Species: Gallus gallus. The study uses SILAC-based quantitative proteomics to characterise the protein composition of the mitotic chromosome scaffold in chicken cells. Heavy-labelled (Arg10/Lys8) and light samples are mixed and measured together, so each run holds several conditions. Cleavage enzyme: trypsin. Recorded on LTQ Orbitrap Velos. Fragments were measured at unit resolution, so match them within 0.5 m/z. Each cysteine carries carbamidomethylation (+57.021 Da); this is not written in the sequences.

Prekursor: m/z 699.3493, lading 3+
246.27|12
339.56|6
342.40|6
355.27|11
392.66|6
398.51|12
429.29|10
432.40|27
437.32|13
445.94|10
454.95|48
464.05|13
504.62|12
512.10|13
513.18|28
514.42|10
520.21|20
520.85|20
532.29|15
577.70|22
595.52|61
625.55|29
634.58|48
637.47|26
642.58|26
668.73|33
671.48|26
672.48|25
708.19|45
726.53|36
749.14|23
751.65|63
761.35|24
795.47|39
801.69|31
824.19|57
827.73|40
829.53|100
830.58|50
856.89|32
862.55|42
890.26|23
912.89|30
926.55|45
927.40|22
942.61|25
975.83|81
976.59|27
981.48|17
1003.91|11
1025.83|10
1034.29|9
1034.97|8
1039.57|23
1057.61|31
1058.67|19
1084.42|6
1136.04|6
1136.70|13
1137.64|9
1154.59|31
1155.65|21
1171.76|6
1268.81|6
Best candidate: EQDPNAASLLDIFSYWVK
Posterior probability: 99%
Modifications: none; Formula: C97H142N22O30; Theoretical neutral mass: 2095.0262 Da; Precursor error: -0.1 ppm; Explained intensity: 62%; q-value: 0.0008; Protein match: Nucleolar and coiled-body phosphoprotein 1 (NOLC1, A0A8V0Z6M3); Position in protein: 39-56; Taxon: Gallus gallus; Neutral mass: 2095.026 Da
Fragment matches: {"246.27": "y2 +VK", "432.40": "y3 +W", "595.52": "y4 +Y", "829.53": "y6 +FS", "942.61": "y7 +I", "1057.61": "y8 +D", "642.58": "y10++ +LL", "862.55": "y15++", "726.53": "b7", "926.55": "b9 +SL", "464.05": "b9++", "1039.57": "b10 +L", "1154.59": "b11 +D", "634.58": "b12++ +I", "708.19": "b13++ +F", "751.65": "b14++ +S", "975.83": "b17++ +YWV", "355.27": "b3-H2O", "637.47": "b6-H2O", "795.47": "b8-H2O", "454.95": "b9-H2O++", "625.55": "b12-H2O++", "824.19": "b15-H2O++", "830.58": "y6 isotope", "927.40": "b9 isotope", "1058.67": "y8 isotope", "1155.65": "b11 isotope"}